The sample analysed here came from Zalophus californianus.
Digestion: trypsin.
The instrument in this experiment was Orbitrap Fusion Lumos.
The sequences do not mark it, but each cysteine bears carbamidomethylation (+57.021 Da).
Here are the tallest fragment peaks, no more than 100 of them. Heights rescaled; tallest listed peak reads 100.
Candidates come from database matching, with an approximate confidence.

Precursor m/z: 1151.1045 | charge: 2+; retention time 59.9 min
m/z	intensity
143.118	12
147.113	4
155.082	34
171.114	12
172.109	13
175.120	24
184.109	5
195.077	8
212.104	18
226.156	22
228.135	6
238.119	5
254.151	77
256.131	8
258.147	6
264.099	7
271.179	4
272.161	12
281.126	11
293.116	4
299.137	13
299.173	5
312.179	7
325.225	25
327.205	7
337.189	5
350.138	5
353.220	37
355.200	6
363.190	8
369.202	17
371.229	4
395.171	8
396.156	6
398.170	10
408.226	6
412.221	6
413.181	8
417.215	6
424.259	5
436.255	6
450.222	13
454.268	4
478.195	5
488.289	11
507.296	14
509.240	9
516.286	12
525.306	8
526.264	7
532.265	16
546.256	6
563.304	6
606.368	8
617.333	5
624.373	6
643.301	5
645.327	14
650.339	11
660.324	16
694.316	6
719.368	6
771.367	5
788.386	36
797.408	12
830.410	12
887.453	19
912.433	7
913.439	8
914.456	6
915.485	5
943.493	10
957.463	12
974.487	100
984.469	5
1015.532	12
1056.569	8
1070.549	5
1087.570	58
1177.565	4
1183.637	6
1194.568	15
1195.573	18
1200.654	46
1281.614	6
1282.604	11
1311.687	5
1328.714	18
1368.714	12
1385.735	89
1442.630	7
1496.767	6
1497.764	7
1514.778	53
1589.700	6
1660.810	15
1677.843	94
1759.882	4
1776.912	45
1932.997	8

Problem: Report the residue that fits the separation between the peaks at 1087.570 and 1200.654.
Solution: Taking the difference yields 113.084, in agreement with leucine or isoleucine (L/I), residue mass 113.084.

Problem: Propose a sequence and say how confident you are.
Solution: GLTPGVVYEGQLISVQQYGHR [confident]

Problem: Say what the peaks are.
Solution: a2 143.118 | internal PG 155.082 | b2 171.114 | y1 175.120 | internal VQ 228.135 | internal TPG-H2O 238.119 | b3-H2O 254.151 | internal TPG 256.131 | b3 272.161 | internal YE 293.116 | internal GQL 299.173 | y2 312.179 | internal YEG 350.138 | internal PGVV 353.220 | internal TPGV 355.200 | y3 369.202 | b5-H2O 408.226 | internal YEGQ 478.195 | b6-H2O 507.296 | internal PGVVY 516.286 | b6 525.306 | y4 532.265 | b7-H2O 606.368 | b7 624.373 | y5-NH3 643.301 | internal PGVVYE 645.327 | y5 660.324 | y6 788.386 | y7 887.453 | y8-NH3 957.463 | y8 974.487 | y18++ 1015.532 | y9-NH3 1070.549 | y9 1087.570 | y10-NH3 1183.637 | y10 1200.654 | y11-NH3 1311.687 | y11 1328.714 | y12-NH3 1368.714 | y12 1385.735 | y13-H2O 1496.767 | y13-NH3 1497.764 | y13 1514.778 | y14-NH3 1660.810 | y14 1677.843 | y15-NH3 1759.882 | y15 1776.912
Likely co-fragmented peptide: NPSNLNAFCSPNADFSLSSEK (2+), giving y1 147.113 | b2 212.104 | b3 299.137 | y3 363.190 | b4 413.181 | y4 450.222 | b5 526.264 | y5 563.304 | y6 650.339 | y7 797.408 | y8 912.433 | y11 1194.568